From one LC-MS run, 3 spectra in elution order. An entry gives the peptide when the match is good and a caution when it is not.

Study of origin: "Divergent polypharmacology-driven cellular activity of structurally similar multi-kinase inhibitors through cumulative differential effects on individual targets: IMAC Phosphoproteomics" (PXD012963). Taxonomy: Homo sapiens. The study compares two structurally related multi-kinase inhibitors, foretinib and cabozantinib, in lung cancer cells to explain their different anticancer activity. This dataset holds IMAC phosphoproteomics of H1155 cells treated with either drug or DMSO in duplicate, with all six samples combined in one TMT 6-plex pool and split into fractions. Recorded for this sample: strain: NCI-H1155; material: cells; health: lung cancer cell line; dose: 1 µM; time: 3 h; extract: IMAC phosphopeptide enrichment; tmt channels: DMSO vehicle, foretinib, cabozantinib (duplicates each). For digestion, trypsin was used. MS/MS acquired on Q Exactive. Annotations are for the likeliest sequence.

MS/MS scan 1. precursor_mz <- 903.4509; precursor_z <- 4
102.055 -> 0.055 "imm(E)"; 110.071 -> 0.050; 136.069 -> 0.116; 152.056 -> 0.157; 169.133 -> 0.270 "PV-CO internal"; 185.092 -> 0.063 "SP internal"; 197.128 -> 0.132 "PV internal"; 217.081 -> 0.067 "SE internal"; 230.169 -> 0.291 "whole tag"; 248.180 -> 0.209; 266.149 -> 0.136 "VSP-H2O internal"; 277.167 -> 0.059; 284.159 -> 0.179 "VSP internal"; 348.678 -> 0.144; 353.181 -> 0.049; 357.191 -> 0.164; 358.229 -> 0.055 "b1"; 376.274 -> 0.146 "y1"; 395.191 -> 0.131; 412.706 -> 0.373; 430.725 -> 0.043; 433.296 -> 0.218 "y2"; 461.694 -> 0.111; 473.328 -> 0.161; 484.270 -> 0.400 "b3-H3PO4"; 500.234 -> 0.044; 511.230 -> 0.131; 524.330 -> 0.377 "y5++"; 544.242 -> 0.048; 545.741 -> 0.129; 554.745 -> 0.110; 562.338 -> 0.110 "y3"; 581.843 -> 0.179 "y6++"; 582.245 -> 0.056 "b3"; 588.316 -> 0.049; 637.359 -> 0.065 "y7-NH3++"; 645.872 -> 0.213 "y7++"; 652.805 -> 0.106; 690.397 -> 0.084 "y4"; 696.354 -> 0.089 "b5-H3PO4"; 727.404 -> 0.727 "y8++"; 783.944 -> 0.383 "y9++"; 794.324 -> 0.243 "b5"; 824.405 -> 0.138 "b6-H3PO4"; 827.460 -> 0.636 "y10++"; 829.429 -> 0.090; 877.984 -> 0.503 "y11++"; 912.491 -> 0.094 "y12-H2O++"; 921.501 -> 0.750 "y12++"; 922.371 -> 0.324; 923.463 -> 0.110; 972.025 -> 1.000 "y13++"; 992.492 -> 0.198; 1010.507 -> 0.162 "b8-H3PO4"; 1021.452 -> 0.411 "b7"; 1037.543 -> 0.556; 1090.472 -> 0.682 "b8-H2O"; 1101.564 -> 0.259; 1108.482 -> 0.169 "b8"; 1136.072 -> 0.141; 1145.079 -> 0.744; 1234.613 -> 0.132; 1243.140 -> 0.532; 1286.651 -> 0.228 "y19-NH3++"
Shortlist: {"[TMT6plex]-QGS[Phospho]PDQVSPVSEM[Oxidation]TSTSLYQDK[TMT6plex]QEGK[TMT6plex] isolated at M+1": "99%"}

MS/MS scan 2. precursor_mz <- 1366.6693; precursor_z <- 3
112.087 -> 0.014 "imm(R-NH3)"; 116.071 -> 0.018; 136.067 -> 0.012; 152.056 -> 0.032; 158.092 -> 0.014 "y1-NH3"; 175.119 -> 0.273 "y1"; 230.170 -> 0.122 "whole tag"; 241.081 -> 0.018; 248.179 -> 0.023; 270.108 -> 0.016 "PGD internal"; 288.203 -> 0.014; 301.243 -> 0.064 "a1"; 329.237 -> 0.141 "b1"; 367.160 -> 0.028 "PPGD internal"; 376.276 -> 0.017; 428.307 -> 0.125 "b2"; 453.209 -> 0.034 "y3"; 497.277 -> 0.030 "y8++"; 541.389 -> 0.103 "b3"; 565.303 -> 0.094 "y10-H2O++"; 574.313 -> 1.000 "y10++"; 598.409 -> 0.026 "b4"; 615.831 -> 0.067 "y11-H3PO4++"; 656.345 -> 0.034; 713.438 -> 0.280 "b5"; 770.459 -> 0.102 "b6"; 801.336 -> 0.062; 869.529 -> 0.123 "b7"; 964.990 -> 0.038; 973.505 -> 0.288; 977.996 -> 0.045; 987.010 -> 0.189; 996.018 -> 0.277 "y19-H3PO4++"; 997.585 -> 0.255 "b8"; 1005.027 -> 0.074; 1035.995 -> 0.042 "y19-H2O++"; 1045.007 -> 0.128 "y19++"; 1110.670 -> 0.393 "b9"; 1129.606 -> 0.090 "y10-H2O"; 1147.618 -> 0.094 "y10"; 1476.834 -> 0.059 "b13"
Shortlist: {"[TMT6plex]-VVLGDGVQLPPGDYSTT[Phospho]PGGTLFSTT[Phospho]PGGTRIIYDR isolated at M+1": "60%", "[TMT6plex]-VVLGDGVQLPPGDYS[Phospho]TTPGGTLFSTT[Phospho]PGGTRIIYDR isolated at M+1": "15%", "another sequence or form": "25%"}
The fragments leave the site open.

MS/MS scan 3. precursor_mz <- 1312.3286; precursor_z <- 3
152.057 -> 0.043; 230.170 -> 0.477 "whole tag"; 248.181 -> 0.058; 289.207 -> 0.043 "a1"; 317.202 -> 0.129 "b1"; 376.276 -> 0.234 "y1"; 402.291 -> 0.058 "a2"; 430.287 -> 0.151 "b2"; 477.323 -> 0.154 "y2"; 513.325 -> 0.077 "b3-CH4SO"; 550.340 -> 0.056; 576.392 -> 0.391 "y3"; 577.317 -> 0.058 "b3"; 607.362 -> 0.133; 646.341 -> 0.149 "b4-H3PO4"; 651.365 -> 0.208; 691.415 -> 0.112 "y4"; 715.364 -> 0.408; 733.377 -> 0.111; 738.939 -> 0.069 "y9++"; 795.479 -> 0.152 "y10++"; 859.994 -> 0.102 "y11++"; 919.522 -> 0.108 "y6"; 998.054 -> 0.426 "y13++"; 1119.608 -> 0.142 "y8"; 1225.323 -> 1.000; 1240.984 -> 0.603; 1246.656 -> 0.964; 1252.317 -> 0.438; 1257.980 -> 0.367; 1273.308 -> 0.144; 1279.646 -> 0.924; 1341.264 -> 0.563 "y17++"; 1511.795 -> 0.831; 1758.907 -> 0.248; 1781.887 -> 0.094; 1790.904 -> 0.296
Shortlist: {"[TMT6plex]-SLM[Oxidation]S[Phospho]S[Phospho]PEDLTK[TMT6plex]DFEELK[TMT6plex]AEEVDVTK[TMT6plex] isolated at M+2": "90%", "[TMT6plex]-SLM[Oxidation]SS[Phospho]PEDLT[Phospho]K[TMT6plex]DFEELK[TMT6plex]AEEVDVTK[TMT6plex] isolated at M+2": "5%"}
The fragments leave the site open.